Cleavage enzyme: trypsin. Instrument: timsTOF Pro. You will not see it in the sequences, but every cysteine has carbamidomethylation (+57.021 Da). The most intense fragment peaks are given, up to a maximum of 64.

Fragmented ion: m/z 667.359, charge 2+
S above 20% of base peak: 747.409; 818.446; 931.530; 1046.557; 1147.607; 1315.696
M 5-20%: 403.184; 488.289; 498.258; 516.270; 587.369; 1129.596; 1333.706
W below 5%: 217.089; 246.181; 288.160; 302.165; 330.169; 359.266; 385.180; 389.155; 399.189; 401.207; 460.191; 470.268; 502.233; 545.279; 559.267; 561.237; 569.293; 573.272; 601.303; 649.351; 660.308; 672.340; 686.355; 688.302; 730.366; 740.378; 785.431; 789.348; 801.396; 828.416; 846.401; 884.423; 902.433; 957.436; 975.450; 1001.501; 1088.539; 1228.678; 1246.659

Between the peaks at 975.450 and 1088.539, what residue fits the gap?
Spacing 113.089 -> leucine or isoleucine (L/I), residue mass 113.084.

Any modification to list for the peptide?
Negative.

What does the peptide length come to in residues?
Number of residues: 12.

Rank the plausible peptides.
SVTDIACVELVK
How sure: 99%

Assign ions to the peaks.
y2 at 246.181; b3 at 288.160; internal-TDI at 330.169; y3 at 359.266; y7-NH3++ at 401.207; b4 at 403.184; b5-H2O at 498.258; internal-CVEL at 502.233; b5 at 516.270; b6-H2O at 569.293; y5 at 587.369; y6 at 747.409; y7 at 818.446; b8 at 846.401; y8 at 931.530; b9-H2O at 957.436; b9 at 975.450; y9 at 1046.557; b10 at 1088.539; y10-H2O at 1129.596; y10 at 1147.607; y11-H2O at 1228.678; y11 at 1246.659; precursor at 1333.706

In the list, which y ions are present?
y2, y3, y5, y6, y7, y8, y9, y10 and y11.

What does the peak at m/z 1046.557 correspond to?
m/z 1046.557, ion y9, the last 9 residues (DIACVELVK), charge 1+.